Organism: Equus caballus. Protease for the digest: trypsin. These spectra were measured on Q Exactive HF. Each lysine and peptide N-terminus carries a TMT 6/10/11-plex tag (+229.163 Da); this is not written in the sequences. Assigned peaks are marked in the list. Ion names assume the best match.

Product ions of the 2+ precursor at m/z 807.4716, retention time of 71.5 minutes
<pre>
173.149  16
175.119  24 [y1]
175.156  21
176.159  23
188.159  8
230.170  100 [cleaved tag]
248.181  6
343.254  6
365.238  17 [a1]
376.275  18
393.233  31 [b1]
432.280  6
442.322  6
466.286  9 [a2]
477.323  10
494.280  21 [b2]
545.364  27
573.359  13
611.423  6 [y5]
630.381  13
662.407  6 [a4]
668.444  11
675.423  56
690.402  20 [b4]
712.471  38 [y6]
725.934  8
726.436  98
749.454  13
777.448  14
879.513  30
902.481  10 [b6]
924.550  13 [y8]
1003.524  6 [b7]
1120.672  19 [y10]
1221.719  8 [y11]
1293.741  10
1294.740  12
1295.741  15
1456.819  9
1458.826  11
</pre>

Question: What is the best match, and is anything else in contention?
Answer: YTPVPDTPILIR (confidence 99%)